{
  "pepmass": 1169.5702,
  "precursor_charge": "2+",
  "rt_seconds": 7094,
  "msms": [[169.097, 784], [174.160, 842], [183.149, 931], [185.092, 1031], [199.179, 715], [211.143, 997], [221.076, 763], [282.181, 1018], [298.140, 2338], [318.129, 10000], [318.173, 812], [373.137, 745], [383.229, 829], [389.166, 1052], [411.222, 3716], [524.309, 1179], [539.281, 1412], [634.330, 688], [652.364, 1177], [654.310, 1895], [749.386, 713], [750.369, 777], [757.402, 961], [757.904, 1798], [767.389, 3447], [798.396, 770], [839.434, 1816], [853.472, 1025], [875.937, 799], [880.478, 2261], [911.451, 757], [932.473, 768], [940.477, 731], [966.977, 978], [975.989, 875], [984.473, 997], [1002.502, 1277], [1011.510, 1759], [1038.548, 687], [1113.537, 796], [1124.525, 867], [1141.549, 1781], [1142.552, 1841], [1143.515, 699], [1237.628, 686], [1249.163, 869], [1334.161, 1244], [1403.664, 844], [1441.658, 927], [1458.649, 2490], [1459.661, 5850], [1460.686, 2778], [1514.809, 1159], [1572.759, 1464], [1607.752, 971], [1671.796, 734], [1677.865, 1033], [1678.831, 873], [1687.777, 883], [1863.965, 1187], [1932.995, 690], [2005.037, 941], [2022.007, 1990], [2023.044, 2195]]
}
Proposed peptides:
- LPAELQDLPGLTHQYWSAPSD, almost certain
Modifications: none
Theoretical neutral mass: 2337.1277 Da
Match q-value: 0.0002
From protein: DNA repair nuclease/redox regulator APEX1 (APE, Q9Z2J2)
Order not fixed by the main ion series: L1-P2, P9-Q14, Y15-S17, S20-D21
Annotated peaks: a2 at 183.149, b2 at 211.143, y2 at 221.076, b3 at 282.181, internal PAE at 298.140, y3 at 318.129, a4 at 383.229, y4 at 389.166, b4 at 411.222, b5 at 524.309, internal PAELQ at 539.281, internal PGLTHQ at 634.330, b6 at 652.364, internal PAELQD at 654.310, b7-18 at 749.386, b7-17 at 750.369, b14^2 at 757.402, b7 at 767.389, b8 at 880.478, b17-17^2 at 966.977, b18-17^2 at 1002.502, y13 at 1458.649

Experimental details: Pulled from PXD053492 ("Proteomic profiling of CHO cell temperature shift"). Biological source: Cricetulus griseus. Conditions of this sample: strain: CHO-K1 (monoclonal antibody producing); material: cells; medium: SFM-II; treatment: 37 °C (no shift). Protein cleavage by trypsin. Instrument: Orbitrap Eclipse (fragmentation by HCD).